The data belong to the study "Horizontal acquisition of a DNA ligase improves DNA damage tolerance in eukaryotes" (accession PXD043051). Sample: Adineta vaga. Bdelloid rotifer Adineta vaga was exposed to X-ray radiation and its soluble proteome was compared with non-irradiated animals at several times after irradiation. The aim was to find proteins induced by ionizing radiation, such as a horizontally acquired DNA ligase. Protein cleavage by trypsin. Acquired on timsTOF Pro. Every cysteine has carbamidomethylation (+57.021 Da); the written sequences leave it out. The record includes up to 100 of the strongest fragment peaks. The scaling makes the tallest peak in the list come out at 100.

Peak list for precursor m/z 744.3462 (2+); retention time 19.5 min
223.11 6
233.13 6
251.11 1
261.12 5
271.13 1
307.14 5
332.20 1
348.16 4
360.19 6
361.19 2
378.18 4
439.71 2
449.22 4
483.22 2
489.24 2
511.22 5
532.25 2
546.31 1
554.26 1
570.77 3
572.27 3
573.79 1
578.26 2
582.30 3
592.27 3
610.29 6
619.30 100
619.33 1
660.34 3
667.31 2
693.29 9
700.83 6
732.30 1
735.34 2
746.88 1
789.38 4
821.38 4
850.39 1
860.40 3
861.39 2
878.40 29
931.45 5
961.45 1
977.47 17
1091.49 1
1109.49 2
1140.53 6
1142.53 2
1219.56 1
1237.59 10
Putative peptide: SYPYVGKDEAACK, probability 99%
PTMs: only the fixed ones
Calculated monoisotopic mass: 1486.6762 Da
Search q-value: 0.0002
Observed mass: 1486.678 Da
Cleavage: one end was not made by the enzyme
Order not shown by the fragments: C12-K13
Assigned peaks: 307.14 y2, 378.18 y3, 449.22 y4, 578.26 y5, 693.29 y6, 821.38 y7, 878.40 y8, 439.71 y8^2, 977.47 y9, 489.24 y9^2, 1140.53 y10, 570.77 y10^2, 1237.59 y11, 619.30 y11^2, 700.83 y12^2, 251.11 b2, 348.16 b3, 511.22 b4, 610.29 b5, 667.31 b6, 860.40 y8-H2O, 1219.56 y11-H2O, 592.27 b5-H2O, 223.11 a2, 483.22 a4, 582.30 a5, 735.34 precursor-H2O^2, 233.13 internal YP-CO, 261.12 internal YP, 360.19 internal PYV, 660.34 internal PYVGKD